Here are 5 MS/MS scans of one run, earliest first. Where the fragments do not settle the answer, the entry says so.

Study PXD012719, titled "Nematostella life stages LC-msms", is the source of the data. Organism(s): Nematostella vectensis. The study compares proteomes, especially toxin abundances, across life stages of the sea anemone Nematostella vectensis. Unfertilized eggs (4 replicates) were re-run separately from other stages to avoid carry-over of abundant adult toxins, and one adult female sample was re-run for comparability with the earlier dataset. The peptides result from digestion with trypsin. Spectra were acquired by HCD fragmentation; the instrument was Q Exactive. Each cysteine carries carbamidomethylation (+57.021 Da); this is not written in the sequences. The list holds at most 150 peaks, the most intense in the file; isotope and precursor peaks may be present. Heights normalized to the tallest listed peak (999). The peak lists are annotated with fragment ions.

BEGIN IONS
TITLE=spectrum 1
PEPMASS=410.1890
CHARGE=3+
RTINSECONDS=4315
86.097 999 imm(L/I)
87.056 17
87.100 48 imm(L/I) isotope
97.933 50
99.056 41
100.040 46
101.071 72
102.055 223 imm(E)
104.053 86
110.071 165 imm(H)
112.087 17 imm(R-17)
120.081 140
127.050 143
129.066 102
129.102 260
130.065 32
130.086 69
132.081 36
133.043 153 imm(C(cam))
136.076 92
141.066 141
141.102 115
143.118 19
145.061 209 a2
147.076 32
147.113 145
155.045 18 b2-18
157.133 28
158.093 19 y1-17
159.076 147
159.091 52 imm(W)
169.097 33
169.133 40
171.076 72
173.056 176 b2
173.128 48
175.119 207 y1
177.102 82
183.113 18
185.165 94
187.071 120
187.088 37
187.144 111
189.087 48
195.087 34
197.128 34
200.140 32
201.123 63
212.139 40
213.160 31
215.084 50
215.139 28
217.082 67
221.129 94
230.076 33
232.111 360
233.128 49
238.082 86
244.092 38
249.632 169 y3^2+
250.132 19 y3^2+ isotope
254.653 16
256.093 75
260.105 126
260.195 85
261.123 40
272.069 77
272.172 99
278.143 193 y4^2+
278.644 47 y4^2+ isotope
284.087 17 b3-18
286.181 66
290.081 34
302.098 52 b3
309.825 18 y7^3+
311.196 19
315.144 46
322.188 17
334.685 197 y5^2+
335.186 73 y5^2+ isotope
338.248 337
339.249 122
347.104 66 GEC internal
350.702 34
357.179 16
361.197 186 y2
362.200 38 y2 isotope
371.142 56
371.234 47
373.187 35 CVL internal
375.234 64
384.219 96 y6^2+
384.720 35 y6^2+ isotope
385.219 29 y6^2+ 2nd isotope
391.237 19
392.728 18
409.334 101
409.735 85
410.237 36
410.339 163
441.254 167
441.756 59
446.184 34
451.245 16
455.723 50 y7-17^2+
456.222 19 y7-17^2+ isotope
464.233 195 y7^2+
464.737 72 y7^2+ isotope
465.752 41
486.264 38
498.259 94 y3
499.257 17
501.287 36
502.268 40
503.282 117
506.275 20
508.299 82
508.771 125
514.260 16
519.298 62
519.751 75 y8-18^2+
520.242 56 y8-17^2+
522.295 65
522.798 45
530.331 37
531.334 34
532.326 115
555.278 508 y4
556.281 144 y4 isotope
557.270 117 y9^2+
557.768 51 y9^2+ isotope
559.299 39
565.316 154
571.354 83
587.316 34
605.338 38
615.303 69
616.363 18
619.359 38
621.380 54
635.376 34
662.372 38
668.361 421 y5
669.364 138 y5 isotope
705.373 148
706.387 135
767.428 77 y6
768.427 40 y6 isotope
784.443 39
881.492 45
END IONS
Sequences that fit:
  N[Deamidated]GECVLGHWR (confidence 99%)
Intensity explained: 43% | Backbone bonds with an ion: 9 of 9

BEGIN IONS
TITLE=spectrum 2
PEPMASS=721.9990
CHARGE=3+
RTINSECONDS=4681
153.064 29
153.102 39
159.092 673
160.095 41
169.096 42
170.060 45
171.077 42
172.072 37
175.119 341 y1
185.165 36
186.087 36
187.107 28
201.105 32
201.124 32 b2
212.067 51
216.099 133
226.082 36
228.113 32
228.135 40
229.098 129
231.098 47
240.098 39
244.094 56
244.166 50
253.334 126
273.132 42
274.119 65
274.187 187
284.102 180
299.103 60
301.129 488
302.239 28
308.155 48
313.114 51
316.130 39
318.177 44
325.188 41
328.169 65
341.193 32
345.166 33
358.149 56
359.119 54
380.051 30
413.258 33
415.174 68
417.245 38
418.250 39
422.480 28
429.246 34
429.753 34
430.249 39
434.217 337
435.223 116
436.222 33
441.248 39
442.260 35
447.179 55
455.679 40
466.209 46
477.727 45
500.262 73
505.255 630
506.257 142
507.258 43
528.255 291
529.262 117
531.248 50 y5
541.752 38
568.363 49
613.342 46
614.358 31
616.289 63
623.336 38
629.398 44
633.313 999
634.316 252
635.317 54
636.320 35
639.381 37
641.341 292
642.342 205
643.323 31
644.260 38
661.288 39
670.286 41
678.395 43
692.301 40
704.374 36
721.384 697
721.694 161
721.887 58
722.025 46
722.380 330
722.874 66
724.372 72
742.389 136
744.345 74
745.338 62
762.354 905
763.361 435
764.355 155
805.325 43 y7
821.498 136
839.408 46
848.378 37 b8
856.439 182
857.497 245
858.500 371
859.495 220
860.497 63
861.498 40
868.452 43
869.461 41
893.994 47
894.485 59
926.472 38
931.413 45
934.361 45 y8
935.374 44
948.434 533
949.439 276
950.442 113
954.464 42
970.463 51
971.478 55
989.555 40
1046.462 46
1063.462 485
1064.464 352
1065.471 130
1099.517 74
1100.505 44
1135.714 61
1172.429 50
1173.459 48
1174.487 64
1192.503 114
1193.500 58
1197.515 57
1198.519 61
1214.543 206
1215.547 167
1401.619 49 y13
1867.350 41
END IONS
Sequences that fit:
  VTSLCEASPALVENCSPGDR at M+2 (confidence 35%)

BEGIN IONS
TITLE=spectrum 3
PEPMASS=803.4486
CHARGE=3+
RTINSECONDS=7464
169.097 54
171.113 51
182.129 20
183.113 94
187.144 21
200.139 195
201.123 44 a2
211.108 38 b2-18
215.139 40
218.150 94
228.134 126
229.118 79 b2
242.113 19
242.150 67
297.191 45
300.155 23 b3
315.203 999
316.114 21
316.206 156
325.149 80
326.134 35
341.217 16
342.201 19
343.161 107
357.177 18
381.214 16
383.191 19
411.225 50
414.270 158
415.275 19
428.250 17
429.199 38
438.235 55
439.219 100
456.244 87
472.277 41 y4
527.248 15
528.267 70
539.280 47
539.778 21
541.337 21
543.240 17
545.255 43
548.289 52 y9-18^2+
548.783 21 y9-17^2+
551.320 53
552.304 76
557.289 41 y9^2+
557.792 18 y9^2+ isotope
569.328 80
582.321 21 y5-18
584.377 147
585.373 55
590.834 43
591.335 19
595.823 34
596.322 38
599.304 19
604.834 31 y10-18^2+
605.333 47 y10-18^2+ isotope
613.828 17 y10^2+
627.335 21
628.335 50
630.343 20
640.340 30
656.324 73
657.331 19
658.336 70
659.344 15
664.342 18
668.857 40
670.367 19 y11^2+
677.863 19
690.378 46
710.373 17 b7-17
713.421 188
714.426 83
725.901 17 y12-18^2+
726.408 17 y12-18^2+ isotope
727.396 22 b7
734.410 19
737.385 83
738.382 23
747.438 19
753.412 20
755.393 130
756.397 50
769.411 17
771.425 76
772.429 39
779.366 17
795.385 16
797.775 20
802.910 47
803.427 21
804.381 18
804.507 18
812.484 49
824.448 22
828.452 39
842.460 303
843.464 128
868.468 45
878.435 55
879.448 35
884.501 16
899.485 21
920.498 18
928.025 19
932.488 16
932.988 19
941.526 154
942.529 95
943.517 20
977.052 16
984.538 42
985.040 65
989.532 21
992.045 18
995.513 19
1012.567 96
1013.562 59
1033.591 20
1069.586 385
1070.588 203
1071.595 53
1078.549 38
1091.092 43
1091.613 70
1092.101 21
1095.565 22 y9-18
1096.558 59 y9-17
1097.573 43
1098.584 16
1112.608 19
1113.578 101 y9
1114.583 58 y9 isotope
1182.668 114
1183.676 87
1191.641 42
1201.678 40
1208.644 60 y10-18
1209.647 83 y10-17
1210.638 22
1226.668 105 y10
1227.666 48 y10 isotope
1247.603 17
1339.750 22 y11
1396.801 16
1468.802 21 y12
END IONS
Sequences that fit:
  LN[Deamidated]AALKDIVEILRNNEQIPDK at M+1 (confidence 30%)
  LNAALKDIVEILRNNEQIPDK at M+2 (confidence 10%)
Either deamidation, or the instrument picked a heavier isotope.

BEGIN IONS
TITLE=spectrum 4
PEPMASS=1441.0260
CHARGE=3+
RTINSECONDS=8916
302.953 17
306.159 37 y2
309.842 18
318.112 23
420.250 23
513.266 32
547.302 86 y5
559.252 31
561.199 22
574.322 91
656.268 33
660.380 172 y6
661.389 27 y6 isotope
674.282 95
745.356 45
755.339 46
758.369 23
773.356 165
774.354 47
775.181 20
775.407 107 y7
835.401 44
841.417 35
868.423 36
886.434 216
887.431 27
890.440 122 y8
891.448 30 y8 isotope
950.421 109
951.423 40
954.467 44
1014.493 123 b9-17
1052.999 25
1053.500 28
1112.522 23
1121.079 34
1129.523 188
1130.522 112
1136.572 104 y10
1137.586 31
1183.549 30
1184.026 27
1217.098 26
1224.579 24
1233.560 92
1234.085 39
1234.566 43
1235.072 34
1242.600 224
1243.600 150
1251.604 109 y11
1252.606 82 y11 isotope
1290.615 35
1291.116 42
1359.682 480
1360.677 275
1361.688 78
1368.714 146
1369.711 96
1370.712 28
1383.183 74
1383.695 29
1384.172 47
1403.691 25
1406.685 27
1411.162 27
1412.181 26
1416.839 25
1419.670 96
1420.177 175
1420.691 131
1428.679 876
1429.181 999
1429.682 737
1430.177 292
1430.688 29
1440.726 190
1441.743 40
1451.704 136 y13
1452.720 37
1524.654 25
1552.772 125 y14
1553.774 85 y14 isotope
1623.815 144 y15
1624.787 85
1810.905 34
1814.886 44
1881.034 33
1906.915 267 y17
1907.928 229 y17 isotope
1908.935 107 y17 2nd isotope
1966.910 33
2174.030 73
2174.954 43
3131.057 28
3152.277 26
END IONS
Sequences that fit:
  RLGLDPYDTTGVKYIITTCMDPWATSIDFVDDLGAIMR at M+1 (confidence 90%)
Intensity explained: 21% | Backbone bonds with an ion: 11 of 37

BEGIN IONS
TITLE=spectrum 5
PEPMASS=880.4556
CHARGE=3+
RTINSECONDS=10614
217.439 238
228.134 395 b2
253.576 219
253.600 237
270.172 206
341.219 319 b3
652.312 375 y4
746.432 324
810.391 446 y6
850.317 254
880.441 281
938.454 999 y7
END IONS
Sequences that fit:
  LNLVVTVNTIMQEMLQSAWQYR at M+2 (confidence 50%)
  LNLVVTVN[Deamidated]TIMQEMLQSAWQYR at M+1 (confidence 5%)
Either deamidation, or the instrument picked a heavier isotope.